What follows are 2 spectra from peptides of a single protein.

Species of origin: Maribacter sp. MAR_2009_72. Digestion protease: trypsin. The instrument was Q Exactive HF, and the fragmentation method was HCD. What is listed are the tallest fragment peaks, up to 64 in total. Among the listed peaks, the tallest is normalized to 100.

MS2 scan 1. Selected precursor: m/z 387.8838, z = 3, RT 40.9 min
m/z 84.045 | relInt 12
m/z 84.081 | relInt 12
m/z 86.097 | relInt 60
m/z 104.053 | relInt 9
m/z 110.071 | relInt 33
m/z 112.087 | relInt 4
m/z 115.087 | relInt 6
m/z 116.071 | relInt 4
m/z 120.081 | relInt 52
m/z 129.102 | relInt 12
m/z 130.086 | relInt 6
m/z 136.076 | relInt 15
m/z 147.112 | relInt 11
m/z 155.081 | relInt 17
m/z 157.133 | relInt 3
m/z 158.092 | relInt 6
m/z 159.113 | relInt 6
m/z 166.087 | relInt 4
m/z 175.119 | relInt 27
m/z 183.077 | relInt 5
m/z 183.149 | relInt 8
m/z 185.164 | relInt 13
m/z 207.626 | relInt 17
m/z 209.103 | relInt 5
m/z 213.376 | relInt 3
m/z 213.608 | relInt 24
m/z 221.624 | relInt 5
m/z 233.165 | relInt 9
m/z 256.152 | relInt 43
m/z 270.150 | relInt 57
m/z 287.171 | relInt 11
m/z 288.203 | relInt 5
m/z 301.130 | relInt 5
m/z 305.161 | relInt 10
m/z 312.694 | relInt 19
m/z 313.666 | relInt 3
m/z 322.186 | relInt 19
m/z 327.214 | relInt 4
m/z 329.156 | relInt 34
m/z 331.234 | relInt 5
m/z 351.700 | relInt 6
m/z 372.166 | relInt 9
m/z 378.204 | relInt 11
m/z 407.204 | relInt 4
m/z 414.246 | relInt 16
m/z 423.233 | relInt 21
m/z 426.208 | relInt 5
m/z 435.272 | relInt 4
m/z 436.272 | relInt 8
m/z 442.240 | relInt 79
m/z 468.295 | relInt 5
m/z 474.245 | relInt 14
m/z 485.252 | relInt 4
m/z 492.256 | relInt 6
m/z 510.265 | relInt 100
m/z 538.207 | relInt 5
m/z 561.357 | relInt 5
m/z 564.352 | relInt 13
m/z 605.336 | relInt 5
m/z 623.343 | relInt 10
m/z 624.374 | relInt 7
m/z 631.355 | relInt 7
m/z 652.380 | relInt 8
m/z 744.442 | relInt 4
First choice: DGRIPLSTFR
Estimated confidence: secure, 99%
Peak annotations:
86.097 → L/I immonium
112.087 → R-NH3 immonium
120.081 → F immonium
158.092 → y1-NH3
175.119 → y1
221.624 → b4²⁺
270.150 → b5²⁺
305.161 → y2-NH3
322.186 → y2
327.214 → GRI internal
329.156 → b3
351.700 → y6-H2O²⁺
414.246 → a4
423.233 → y3
442.240 → b4
492.256 → y4-H2O
510.265 → y4
605.336 → y5-H2O
623.343 → y5
652.380 → b6
Probable co-eluting peptide: EAMHSVFLYHAIK [z=4] - y1 147.112, y3 331.234, y4 468.295, y5 631.355, y6 744.442

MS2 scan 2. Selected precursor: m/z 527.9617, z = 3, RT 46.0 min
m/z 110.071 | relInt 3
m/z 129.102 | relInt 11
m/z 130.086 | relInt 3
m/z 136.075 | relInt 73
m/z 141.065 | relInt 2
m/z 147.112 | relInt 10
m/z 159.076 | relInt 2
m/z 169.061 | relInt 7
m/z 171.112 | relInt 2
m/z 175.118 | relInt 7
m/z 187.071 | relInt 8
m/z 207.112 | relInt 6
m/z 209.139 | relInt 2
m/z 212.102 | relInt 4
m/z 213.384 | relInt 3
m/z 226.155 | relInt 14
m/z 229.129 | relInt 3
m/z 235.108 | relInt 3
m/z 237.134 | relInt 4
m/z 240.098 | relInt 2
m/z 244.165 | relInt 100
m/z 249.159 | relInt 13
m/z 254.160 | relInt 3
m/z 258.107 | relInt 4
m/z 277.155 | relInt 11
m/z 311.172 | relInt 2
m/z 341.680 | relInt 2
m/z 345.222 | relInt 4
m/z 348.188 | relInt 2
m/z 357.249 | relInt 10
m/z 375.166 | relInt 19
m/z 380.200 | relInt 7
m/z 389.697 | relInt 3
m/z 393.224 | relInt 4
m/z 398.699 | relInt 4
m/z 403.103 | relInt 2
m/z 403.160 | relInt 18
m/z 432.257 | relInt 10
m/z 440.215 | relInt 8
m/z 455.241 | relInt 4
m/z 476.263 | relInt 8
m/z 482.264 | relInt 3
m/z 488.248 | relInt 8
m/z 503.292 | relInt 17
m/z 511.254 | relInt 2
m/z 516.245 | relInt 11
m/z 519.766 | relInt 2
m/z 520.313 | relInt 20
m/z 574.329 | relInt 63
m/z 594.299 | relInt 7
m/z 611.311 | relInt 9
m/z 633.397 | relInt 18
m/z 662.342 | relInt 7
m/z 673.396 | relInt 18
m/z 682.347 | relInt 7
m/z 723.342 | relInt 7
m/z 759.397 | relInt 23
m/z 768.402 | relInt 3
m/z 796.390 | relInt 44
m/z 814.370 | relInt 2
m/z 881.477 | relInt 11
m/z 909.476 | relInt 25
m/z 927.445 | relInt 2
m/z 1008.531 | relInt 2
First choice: RPELDANLVAASVAR
Estimated confidence: secure, 99%
Peak annotations:
175.118 → y1
229.129 → y2-NH3
237.134 → b2-NH3
254.160 → b2
341.680 → b6²⁺
345.222 → y3
389.697 → b7-H2O²⁺
398.699 → b7²⁺
432.257 → y4
455.241 → b8²⁺
503.292 → y5
574.329 → y6
611.311 → b5
673.396 → y7
682.347 → b6
796.390 → b7
881.477 → a8
909.476 → b8

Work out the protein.
Small ribosomal subunit protein uS3 (rpsC, A0A1H4N9W7, Maribacter dokdonensis).

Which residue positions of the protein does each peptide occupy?
RPELDANLVAASVAR (107-121), DGRIPLSTFR (169-178).

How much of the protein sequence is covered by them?
25/238 residues (11%).